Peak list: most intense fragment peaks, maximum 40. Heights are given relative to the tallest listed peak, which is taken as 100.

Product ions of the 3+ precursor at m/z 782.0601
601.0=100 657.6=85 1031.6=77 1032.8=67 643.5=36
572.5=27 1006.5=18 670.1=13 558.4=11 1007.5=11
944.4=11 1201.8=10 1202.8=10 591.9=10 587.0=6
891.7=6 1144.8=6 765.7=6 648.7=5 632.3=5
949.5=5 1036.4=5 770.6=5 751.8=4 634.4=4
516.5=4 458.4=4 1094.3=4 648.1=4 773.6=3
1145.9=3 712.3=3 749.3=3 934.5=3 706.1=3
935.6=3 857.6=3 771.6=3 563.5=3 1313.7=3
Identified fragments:
mz,ion
458.4,y4
516.5,y9^2+
572.5,b7^2+
591.9,b8-18^2+
601.0,b8^2+
632.3,b3
657.6,b9^2+
670.1,y12^2+
706.1,b10^2+
934.5,y8
944.4,b14^2+
1006.5,b6
1007.5,b6 iso1
1031.6,y9
1036.4,b16^2+
1144.8,y10
1145.9,y10 iso1
1201.8,y11
1313.7,b9
Potential peptides:
* [TMT6plex]-C[Carbamidomethyl]LEC[Carbamidomethyl]VDHGLPFEAEIAVR (prob. 99%)
Molecular formula: C99[13C]4H163N26[15N]O31S2 | Theoretical neutral mass: 2343.1554 Da | Cleavages seen: 8 of 17 | Protein: Uncharacterized protein (PAPYR_652, A0ABQ8UVQ0) | Residues: 206-223 | Organism: Paratrimastix pyriformis | Order taken from the database: C1-E3, C4-D6, F11-E14, I15-A16, V17-R18

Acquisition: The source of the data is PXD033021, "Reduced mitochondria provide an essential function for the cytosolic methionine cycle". Source organism: Paratrimastix pyriformis. Sample details: material: cells; tmt channels: differential centrifugation subcellular fractions (LOPIT). Peptides were generated by digestion with trypsin. The mass spectrometer used was Orbitrap Fusion, with CID as the fragmentation method. The fragment scans are low resolution (about ±0.5 m/z).